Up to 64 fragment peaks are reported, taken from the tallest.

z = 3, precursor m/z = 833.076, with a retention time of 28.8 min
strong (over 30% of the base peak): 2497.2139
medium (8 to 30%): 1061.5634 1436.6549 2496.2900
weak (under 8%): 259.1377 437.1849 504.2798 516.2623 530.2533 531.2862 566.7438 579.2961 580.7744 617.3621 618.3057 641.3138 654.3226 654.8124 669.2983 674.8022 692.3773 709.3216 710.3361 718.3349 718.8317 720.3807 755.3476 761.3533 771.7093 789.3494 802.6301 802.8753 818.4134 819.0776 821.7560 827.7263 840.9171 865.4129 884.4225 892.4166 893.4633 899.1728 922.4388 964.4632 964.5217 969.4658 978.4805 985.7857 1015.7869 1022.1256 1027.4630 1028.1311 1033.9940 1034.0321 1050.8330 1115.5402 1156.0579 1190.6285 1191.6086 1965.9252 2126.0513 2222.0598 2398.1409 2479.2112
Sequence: VSGQGLH[+57.0215]EGHTFEPAEFIIDTR
Confidence: 50%
Competing matches: VSGQGLHE[+57.0215]GHTFEPAEFIIDTR (confidence 15%); something unlisted (confidence 35%)
The peaks do not settle the modification site.
Annotated peaks (first sequence): 259.1377 y2-NH3, 504.2798 y4, 530.2533 b10++, 531.2862 y9++, 580.7744 b11++, 617.3621 y5, 718.8317 b13++, 802.8753 b15++, 865.4129 b8, 893.4633 y7, 922.4388 b9, 964.5217 y8, 969.4658 y16-H2O++, 978.4805 y16++, 1061.5634 y9, 1156.0579 y20++, 1436.6549 b13, 2126.0513 y18, 2222.0598 b20, 2398.1409 y21, 2497.2139 precursor

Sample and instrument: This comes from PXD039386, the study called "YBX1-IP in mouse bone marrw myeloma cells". Taxon: Mus musculus. Protease: trypsin. The instrument was Q Exactive HF, and the fragmentation method was CID.